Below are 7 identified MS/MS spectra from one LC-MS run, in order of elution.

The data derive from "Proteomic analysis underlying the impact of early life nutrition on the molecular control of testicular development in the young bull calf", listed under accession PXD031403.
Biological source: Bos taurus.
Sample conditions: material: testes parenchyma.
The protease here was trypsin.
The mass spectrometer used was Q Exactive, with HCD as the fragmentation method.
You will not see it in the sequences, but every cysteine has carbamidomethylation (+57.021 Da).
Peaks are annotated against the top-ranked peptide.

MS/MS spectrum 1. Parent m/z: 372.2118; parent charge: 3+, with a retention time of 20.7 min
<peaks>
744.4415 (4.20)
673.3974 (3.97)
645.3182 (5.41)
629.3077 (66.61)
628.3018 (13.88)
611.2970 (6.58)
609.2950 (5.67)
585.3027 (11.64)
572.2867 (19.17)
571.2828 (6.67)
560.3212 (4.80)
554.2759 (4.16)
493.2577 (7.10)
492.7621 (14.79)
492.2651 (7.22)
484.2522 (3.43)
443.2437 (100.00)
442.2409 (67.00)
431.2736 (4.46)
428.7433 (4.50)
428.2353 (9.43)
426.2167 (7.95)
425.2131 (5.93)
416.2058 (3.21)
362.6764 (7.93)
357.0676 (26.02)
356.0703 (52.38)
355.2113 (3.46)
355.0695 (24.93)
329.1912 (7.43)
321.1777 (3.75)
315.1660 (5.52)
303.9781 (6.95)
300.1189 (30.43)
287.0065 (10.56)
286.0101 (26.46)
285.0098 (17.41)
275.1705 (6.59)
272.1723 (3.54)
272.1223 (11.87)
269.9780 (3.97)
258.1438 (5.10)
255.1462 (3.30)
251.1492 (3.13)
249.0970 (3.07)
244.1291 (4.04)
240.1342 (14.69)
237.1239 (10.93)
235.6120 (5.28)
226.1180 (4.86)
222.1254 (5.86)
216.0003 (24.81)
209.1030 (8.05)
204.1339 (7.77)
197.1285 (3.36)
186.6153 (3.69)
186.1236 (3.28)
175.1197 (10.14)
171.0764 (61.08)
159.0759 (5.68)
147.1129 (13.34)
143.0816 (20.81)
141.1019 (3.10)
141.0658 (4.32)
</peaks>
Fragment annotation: 147.1129 y1, 258.1438 y2-NH3, 275.1705 y2, 428.2353 y7-H2O(2+), 431.2736 y3, 492.2651 y8-H2O(2+), 492.7621 y8-NH3(2+), 560.3212 y4, 673.3974 y5, 744.4415 y6
Peptide: LQEALERQK
Conf.: 0.90

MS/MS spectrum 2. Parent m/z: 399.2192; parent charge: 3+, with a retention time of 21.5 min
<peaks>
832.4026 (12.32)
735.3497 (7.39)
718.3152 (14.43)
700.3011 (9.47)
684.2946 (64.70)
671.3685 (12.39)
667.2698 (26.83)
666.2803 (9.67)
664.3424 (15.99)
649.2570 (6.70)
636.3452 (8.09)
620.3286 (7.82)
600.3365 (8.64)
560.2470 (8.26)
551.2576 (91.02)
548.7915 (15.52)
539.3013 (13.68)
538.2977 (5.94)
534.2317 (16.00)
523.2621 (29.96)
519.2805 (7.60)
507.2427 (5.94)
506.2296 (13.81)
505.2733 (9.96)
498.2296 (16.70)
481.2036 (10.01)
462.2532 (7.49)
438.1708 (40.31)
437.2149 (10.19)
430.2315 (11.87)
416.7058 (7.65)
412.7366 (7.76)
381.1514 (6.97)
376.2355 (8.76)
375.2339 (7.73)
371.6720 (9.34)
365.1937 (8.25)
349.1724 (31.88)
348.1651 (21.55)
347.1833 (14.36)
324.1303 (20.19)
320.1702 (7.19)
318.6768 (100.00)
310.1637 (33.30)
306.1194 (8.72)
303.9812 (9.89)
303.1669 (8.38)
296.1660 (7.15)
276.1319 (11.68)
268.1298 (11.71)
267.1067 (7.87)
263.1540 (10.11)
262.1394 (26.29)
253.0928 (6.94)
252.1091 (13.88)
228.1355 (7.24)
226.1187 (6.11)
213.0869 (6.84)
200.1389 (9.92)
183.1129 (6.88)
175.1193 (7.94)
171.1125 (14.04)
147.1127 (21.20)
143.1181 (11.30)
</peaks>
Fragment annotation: 147.1127 y1, 200.1389 y2-H2O, 226.1187 b3-H2O, 412.7366 y7(2+), 505.2733 y9(2+), 548.7915 y10(2+)
Peptide: VSGQHVEIQAK
Conf.: 0.90

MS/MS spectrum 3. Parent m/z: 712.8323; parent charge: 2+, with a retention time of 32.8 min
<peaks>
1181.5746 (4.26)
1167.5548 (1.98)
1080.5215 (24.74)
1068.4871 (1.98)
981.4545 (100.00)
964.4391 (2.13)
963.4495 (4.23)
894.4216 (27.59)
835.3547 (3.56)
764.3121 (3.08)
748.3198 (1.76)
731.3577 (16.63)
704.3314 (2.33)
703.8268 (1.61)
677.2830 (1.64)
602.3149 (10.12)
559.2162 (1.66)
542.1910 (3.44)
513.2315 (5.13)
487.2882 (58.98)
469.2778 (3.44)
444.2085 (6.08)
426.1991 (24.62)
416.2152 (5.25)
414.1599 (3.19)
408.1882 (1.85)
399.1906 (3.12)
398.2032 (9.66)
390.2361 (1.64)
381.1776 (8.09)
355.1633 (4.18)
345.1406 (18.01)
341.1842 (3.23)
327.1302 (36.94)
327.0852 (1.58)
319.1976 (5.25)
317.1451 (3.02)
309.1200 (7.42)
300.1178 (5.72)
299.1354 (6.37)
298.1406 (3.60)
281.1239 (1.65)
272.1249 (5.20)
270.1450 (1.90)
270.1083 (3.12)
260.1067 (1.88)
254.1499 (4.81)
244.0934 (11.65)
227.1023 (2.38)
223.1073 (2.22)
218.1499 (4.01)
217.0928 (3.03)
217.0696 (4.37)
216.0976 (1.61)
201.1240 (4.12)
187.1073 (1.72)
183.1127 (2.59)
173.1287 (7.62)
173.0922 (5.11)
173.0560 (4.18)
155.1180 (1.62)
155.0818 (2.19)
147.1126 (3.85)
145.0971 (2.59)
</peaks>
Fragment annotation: 145.0971 internal-AT-CO, 147.1126 y1, 155.0818 internal-AT-H2O, 173.0560 b2, 173.0922 internal-AT, 187.1073 internal-VS, 201.1240 y2-NH3, 216.0976 a3, 218.1499 y2, 244.0934 b3, 270.1450 internal-PAT, 317.1451 a4, 319.1976 y3, 327.1302 b4-H2O, 341.1842 internal-PATA, 345.1406 b4, 390.2361 y4, 416.2152 a5, 426.1991 b5-H2O, 444.2085 b5, 469.2778 y5-H2O, 487.2882 y5, 513.2315 b6-H2O, 602.3149 y6, 703.8268 precursor-H2O(2+), 704.3314 precursor-H2O(2+) M+1, 731.3577 y7, 894.4216 y8, 963.4495 y9-H2O, 981.4545 y9, 1080.5215 y10, 1181.5746 y11
Peptide: GDATVSYEDPATAK
Conf.: 0.99

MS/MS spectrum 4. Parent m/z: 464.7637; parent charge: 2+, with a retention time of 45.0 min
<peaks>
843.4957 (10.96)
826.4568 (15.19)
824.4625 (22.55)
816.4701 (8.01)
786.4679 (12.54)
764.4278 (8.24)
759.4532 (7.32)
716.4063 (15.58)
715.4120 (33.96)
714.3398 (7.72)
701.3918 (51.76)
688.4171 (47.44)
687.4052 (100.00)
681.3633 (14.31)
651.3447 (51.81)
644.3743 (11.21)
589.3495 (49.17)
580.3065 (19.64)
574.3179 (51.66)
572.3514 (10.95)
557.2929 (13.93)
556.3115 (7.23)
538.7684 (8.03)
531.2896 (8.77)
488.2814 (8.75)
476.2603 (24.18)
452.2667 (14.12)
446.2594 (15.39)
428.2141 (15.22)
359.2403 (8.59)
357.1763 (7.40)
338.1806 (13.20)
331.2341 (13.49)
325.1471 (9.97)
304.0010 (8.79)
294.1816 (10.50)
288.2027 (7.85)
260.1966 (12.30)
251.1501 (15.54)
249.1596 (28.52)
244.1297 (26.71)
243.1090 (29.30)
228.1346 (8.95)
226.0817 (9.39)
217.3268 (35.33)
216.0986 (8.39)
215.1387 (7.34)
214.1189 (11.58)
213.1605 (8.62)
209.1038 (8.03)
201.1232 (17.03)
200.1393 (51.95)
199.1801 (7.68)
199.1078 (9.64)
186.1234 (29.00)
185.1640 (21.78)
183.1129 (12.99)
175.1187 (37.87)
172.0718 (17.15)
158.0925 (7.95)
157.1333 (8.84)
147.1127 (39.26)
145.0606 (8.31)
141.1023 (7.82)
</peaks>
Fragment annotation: 158.0925 y1-NH3, 175.1187 y1, 186.1234 a2, 214.1189 b2, 288.2027 y2, 359.2403 y3, 531.2896 y5, 644.3743 y6, 715.4120 y7
Peptide: NVALGDAIR
Conf.: 0.90

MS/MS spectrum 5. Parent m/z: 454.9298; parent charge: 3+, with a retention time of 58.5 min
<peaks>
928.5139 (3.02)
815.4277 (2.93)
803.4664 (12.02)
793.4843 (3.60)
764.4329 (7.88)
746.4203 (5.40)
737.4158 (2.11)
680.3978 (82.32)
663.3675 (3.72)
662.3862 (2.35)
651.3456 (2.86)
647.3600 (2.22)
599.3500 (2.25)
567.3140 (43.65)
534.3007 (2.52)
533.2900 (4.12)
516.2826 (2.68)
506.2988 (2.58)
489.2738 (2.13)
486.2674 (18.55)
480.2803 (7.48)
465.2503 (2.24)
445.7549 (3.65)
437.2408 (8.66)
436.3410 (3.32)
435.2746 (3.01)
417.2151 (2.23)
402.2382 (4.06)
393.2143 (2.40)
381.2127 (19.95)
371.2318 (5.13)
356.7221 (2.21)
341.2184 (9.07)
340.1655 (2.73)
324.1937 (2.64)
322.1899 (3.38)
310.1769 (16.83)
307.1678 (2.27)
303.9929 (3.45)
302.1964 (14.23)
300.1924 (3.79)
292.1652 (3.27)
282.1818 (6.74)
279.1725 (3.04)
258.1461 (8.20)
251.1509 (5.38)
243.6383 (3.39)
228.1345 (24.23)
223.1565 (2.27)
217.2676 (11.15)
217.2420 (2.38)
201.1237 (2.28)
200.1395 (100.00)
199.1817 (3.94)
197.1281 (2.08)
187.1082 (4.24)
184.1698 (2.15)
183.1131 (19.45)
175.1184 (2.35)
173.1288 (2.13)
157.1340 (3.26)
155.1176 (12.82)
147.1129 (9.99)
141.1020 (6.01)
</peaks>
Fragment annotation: 147.1129 y1, 157.1340 a2, 243.6383 y4(2+), 258.1461 y2-NH3, 435.2746 b4, 486.2674 y4, 533.2900 y9(2+), 599.3500 y5, 746.4203 b7-H2O, 764.4329 b7, 815.4277 y7, 928.5139 y8
Peptide: LALHLSEIPNQK
Conf.: 0.90

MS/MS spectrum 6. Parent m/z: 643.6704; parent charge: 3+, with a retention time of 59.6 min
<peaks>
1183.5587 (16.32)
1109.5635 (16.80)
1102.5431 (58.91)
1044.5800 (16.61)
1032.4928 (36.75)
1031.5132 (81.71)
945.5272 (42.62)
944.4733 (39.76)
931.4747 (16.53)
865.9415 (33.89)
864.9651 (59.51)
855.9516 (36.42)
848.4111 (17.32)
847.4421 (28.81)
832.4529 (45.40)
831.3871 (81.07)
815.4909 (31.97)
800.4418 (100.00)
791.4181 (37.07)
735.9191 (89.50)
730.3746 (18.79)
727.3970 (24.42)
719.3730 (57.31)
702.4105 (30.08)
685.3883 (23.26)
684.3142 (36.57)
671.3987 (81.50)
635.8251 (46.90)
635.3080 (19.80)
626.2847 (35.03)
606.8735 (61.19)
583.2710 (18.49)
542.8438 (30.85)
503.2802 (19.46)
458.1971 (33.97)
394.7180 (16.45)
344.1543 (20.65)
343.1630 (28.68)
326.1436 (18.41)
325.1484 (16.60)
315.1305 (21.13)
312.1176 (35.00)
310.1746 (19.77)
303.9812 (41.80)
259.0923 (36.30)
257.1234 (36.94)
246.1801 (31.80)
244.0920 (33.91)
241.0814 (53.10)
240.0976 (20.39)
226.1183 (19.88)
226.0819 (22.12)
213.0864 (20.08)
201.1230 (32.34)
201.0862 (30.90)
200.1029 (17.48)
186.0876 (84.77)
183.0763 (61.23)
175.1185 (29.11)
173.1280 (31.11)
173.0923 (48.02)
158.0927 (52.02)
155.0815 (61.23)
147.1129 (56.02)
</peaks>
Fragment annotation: 147.1129 y1, 173.0923 a2, 183.0763 b2-H2O, 201.0862 b2, 246.1801 y2, 312.1176 b3-H2O, 542.8438 y9(2+), 606.8735 y10(2+), 671.3987 y11(2+), 685.3883 y6-NH3, 702.4105 y6, 727.3970 y12-NH3(2+), 735.9191 y12(2+), 791.4181 y13-H2O(2+), 800.4418 y13(2+), 815.4909 y7, 855.9516 y14-H2O(2+), 864.9651 y14(2+)
Peptide: EAEEEEQRILQQSIVK
Conf.: 0.99
Likely also present: NAASLFTASDYK (2+), giving 186.0876 b2, 257.1234 b3, 310.1746 y2, 344.1543 b4, 583.2710 y5, 684.3142 y6, 831.3871 y7, 944.4733 y8, 1102.5431 y10

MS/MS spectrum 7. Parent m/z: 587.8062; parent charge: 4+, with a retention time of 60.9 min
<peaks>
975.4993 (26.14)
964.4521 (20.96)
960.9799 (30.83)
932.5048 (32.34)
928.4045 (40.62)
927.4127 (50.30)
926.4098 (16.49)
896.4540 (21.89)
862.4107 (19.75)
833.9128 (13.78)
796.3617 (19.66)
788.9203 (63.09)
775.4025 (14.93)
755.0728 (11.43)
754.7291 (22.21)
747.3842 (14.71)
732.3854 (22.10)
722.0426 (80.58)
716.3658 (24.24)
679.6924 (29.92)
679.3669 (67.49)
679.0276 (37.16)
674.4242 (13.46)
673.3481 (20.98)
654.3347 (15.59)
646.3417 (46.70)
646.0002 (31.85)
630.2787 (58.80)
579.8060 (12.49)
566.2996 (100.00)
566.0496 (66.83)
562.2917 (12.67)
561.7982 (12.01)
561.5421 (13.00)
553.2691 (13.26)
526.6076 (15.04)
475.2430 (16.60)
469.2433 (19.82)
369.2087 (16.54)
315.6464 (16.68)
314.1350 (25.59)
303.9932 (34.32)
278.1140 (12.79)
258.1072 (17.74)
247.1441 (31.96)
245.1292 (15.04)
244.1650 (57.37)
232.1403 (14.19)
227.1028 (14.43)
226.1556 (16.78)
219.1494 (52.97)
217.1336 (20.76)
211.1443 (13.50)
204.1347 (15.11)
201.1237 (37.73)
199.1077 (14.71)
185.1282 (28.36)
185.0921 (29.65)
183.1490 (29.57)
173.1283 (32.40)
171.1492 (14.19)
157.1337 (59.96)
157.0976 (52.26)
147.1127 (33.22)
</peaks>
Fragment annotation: 147.1127 y1, 157.0976 a2, 185.0921 b2, 226.1556 y2-H2O, 244.1650 y2, 314.1350 b3, 369.2087 y6(2+), 469.2433 y8(2+), 566.0496 y19(4+), 566.2996 y19(4+) M+1, 646.0002 y16(3+), 654.3347 y11(2+), 679.0276 y17(3+), 679.3669 y17(3+) M+1, 722.0426 y18(3+), 833.9128 y14(2+), 975.4993 b17-H2O(2+)
Peptide: SPEVLRPFDLQEAEAREHPK
Conf.: 0.90